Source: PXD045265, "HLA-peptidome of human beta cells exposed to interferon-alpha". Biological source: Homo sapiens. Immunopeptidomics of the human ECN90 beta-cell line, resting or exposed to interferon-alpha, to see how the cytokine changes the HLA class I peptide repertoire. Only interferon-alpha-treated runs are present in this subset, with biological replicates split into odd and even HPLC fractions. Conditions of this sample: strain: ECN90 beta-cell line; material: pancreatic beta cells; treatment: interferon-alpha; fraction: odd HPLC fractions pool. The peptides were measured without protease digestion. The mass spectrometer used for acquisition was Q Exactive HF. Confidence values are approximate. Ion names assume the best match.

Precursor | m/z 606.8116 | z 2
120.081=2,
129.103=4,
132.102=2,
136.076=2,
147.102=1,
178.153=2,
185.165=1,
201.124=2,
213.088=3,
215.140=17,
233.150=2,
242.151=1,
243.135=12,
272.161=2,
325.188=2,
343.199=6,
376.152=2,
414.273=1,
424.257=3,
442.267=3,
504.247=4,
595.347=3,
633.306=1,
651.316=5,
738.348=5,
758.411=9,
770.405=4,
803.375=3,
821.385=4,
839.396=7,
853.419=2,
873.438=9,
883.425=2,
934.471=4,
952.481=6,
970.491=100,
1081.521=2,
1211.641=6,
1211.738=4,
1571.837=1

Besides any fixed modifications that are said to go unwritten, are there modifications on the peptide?
No, nothing to report.

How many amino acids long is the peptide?
Peptide length = 10 residues.

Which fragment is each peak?
132.102 y1 +L, 233.150 y2 +T, 595.347 y5 +KFS, 758.411 y6 +Y, 873.438 y7 +D, 970.491 y8 +P, 243.135 b2 +IE, 1081.521 b9, 952.481 y8-H2O, 215.140 a2, 213.088 PD internal, 376.152 PDY internal, 504.247 PDYK internal, 651.316 PDYKF internal, 738.348 PDYKFS internal, 120.081 imm F, 136.076 imm Y

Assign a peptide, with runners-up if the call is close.
IEPDYKFSTL
Confidence in the match: 99%

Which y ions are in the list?
y1, y2, y5, y6, y7 and y8.

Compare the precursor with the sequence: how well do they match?
Calculation gives m/z 606.8110, hence an error of +1.0 ppm.

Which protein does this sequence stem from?
Histone-lysine N-methyltransferase, H3 lysine-36 specific (NSD1, Q96L73), residues 901 to 910.